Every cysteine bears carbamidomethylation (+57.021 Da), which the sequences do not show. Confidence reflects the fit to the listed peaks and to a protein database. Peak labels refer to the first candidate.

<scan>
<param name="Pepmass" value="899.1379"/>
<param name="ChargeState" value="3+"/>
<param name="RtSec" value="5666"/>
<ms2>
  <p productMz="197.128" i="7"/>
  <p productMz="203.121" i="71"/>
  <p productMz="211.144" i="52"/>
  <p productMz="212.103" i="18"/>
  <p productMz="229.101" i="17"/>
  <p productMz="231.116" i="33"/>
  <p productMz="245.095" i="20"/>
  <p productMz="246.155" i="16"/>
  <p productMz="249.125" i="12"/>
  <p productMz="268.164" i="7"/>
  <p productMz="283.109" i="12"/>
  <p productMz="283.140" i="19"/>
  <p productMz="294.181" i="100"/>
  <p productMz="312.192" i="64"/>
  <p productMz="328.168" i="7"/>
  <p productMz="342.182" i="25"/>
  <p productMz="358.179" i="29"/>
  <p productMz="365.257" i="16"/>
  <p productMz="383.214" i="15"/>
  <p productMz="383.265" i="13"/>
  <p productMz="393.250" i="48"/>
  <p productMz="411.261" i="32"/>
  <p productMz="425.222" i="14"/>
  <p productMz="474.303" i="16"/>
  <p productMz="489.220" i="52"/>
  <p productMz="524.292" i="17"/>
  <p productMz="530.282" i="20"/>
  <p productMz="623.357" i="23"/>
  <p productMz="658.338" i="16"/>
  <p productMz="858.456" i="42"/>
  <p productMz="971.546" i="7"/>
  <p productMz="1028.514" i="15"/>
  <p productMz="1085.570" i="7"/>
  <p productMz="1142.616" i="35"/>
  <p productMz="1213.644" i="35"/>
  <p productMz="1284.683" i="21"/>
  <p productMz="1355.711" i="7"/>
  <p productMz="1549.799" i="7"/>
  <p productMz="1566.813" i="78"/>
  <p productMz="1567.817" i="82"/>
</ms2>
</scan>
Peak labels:
197.128 → internal VP
203.121 → a2
211.144 → internal PL
212.103 → internal PN
229.101 → internal MP
231.116 → b2
245.095 → internal PM(ox)
246.155 → y2
283.140 → internal PNA
294.181 → internal PLT-H2O
312.192 → internal PLT
328.168 → b3
342.182 → internal MPL
358.179 → internal PM(ox)L
383.214 → y3
411.261 → internal PLTV
489.220 → internal PM(ox)LM
524.292 → b5-H2O
530.282 → y4
623.357 → b6-H2O
658.338 → y5
858.456 → y7
971.546 → y8
1085.570 → y9
1142.616 → y10
1213.644 → y11
1284.683 → y12
1355.711 → y13
1549.799 → y15-NH3
1566.813 → y15
1567.817 → y15 13C
Peptide call: VMPLTVPM(ox)LMPNAAAGNLSLQFHAR 60%; else VMPLTVPMLM(ox)PNAAAGNLSLQFHAR 35%

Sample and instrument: Sample: Microbacterium sp. Conditions of this sample: strain: HG3. Enzyme: trypsin. Instrument = Q Exactive HF.